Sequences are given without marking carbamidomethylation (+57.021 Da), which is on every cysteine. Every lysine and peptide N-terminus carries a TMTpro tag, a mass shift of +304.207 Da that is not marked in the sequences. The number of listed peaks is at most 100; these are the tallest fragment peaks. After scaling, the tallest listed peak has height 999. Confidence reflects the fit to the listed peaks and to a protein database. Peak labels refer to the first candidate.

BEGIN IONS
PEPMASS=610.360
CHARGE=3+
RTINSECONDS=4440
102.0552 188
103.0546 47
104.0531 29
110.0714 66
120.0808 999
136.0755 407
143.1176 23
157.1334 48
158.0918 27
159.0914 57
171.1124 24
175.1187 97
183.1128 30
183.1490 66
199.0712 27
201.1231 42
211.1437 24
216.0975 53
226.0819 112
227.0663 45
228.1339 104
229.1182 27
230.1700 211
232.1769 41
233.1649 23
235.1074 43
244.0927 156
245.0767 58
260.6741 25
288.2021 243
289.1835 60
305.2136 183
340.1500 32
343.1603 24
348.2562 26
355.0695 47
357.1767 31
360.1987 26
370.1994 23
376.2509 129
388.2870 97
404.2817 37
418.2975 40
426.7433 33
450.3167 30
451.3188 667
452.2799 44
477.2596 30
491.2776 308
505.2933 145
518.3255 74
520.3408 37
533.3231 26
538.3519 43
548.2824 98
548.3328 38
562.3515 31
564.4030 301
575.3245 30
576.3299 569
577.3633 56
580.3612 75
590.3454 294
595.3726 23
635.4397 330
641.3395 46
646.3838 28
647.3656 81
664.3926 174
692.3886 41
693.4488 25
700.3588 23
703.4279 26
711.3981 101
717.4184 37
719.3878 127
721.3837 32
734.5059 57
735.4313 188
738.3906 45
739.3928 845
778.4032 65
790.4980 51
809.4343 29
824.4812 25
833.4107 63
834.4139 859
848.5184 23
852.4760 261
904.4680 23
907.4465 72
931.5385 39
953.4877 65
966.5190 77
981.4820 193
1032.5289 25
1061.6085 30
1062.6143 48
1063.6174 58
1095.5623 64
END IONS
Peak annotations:
451.3188 y1
564.4030 y2
635.4397 y3
734.5059 y4
376.2509 b1
505.2933 b2
576.3299 b3
739.3928 b4
852.4760 b5
966.5190 b6
1095.5623 b7
721.3837 b4-H2O
348.2562 a1
548.3328 a3
711.3981 a4
824.4812 a5
343.1603 int(NEV)
357.1767 int(LNE)
102.0552 imm. E
136.0755 imm. Y
305.2136 tag ion
Proposed peptide: AEAYLNEVALK
Probability: 99%
Modifications: only the fixed ones | Molecular formula: C71[13C]14H139N15[15N]4O24 | Monoisotopic mass: 1828.0591 Da | Bond coverage: 10 of 10 | Neutral mass: 1828.058 Da | Residues the ladder does not order: none

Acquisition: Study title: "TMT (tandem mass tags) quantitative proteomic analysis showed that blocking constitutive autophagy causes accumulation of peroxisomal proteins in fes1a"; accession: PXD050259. The sample originates from Arabidopsis thaliana. Protein digestion was performed with trypsin. Instrument: Q Exactive HF; fragmentation: HCD.